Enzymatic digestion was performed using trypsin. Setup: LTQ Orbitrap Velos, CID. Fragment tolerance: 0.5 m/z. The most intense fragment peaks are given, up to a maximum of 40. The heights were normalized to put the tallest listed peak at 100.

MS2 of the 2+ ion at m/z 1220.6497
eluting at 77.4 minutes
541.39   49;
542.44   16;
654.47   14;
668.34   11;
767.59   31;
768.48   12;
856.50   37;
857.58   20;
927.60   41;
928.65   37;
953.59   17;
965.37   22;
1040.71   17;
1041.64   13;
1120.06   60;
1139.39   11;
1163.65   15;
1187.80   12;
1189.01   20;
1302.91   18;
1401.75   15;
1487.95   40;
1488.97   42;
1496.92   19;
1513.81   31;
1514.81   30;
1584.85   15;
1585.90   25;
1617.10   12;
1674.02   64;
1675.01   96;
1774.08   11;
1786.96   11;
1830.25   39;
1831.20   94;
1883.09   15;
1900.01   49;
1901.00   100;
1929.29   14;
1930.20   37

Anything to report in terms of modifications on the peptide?
The answer is no.

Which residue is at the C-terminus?
Lysine, symbol K.

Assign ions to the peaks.
y5 541.39
y6 654.47
y8 856.50
y9 927.60
y10 1040.71
y11 1187.80
y14 1487.95
y15 1617.10
y16 1674.02
y18 1830.25
y19 1929.29
y19²⁺ 965.37
y22²⁺ 1120.06
b7 668.34
b8 767.59
b10 953.59
b15 1513.81
b16 1584.85
b18 1786.96
b19 1900.01
b15-NH3 1496.92
b19-NH3 1883.09
y5 iso1 542.44
b8 iso1 768.48
y8 iso1 857.58
y10 iso1 1041.64
y14 iso1 1488.97
b15 iso1 1514.81

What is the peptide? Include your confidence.
DSPLVVGVGEGENFIASDIPALLK
Match probability: 0.99
Could also be: none found